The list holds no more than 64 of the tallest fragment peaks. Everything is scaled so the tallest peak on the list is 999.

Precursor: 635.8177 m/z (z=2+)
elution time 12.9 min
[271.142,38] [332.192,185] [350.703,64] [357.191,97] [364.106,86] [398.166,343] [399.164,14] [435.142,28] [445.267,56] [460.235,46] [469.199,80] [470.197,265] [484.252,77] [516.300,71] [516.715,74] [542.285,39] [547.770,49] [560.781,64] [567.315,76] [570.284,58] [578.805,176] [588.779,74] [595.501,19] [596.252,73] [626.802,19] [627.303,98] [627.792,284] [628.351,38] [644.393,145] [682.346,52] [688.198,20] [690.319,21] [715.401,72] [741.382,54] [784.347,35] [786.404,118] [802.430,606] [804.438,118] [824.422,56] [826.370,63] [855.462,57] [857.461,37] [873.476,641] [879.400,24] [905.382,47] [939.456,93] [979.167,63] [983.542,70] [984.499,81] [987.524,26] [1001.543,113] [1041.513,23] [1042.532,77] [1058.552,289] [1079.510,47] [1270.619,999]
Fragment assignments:
| m/z | ion |
|---|---|
| 332.192 | y(3) |
| 398.166 | b(4) |
| 469.199 | b(5) |
| 627.303 | prec-NH3 2+ |
| 715.401 | y(7) |
| 802.430 | y(8) |
| 826.370 | b(9) |
| 855.462 | y(9)-H2O |
| 873.476 | y(9) |
| 939.456 | b(10) |
| 983.542 | y(10)-H2O |
| 984.499 | y(10)-NH3 |
| 1001.543 | y(10) |
| 1041.513 | y(11)-NH3 |
| 1058.552 | y(11) |
Interpretation: DPGQASAQALANK
Confidence: 99%
Modified residues: none
Calculated monoisotopic mass: 1269.6313 Da
Intensity explained: 42%
Bond coverage: 7 of 12
Taxon: Periconia digitata
Stretches of unproven order: D1-P2, A7-A9, A11-K13

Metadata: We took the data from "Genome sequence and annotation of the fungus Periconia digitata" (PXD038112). The sample originates from Periconia digitata. The digestion used trypsin. The experiment used timsTOF Pro as its mass spectrometer.